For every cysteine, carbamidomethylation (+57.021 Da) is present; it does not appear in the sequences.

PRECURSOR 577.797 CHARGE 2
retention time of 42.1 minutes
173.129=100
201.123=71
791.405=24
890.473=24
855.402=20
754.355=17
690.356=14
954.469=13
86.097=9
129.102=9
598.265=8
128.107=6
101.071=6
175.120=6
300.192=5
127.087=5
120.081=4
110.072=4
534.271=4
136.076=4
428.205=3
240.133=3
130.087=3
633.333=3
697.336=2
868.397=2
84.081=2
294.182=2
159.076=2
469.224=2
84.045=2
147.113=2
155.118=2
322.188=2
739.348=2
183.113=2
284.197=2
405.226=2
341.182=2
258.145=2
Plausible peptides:
1) TVVTGVEM[Oxidation]FR (prob. 0.99)
Mods: oxidation on M8 | Monoisotopic mass: 1153.5801 Da
Explained peaks: E-H2O immonium = 84.045, F immonium = 120.081, internal-TG = 159.076, a2 = 173.129, y1 = 175.120, b2-H2O = 183.113, b2 = 201.123, internal-VTG-H2O = 240.133, internal-VTG = 258.145, b3 = 300.192, y2 = 322.188, y3-CH4SO = 405.226, y7^2 = 428.205, y3 = 469.224, y4-CH4SO = 534.271, y4 = 598.265, y5-CH4SO = 633.333, y6-CH4SO = 690.356, y5 = 697.336, y6 = 754.355, y7-CH4SO = 791.405, y7 = 855.402, y8-CH4SO = 890.473, y8 = 954.469

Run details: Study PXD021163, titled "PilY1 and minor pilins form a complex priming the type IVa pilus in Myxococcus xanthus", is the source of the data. Species sampled: Myxococcus xanthus DK 1622. The study asks how PilY1 and four minor pilins contribute to type IVa pilus extension in Myxococcus xanthus. Label-free proteomics was used on whole-cell extracts of cells grown on CTT agar and on pull-downs of tagged PilY1.3 or PilW3 against tagged GFP controls, to find interaction partners within the pilus machine. Conditions of this sample: strain: DK1622 derivative. Peptides were generated by digestion with trypsin. Instrument of acquisition: Q Exactive.